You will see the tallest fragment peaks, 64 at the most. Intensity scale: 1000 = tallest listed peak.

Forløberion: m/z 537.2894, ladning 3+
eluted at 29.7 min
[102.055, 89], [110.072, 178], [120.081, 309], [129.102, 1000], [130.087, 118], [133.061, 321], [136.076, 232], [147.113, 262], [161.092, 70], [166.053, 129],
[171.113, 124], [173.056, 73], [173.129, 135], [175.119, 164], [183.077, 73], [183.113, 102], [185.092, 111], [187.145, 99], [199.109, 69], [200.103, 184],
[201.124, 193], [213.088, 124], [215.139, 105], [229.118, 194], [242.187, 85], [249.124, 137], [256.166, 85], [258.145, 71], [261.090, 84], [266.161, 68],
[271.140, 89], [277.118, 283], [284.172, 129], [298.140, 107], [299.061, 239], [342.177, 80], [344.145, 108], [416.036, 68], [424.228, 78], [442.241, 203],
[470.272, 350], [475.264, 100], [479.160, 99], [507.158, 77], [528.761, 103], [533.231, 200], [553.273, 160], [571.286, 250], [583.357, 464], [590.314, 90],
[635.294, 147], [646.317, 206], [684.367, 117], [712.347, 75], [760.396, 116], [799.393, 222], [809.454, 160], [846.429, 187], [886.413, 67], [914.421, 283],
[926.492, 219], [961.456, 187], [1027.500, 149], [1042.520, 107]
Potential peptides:
#1 KAQAAILDDLEGTHK 99%
Molecular formula: C69H116N20O24
Calculated monoisotopic mass: 1608.8471 Da
Precursor error: -0.5 ppm
Matched intensity: 46%
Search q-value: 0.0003
Protein match: Probable ribonucleotide transport ATP-binding protein mkl (mkl, P9WQL5)
Residues: 337-351
Measured neutral mass: 1608.846 Da
Order not fixed by the main ion series: K1-A5, G12-T13
Labelled peaks:
129.102  y1-H2O
583.357  b6
470.272  b5
914.421  y8
147.113  y1
571.286  y5
799.393  y7
926.492  b9
442.241  y4
110.072  immonium H
553.273  y5-H2O
1027.500  y9
284.172  y2
130.087  y1-NH3
684.367  y6
344.145  int. LDD
183.113  b2-NH3
271.140  int. AQA
102.055  immonium E
256.166  int. AAI
342.177  int. AQAA
424.228  y4-H2O
266.161  y2-H2O

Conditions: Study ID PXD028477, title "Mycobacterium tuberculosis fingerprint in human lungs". Organisms in this study: Homo sapiens and Mycobacterium tuberculosis H37Rv. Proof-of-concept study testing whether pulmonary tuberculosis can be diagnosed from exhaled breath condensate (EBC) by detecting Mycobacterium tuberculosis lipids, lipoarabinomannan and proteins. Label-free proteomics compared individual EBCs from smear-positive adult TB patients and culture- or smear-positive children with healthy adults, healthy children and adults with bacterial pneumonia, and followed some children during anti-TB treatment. The sample: material: exhaled breath condensate; extract: total protein, trypsin digest. Cleaved with trypsin. Measurements were performed with Q Exactive HF-X as the instrument.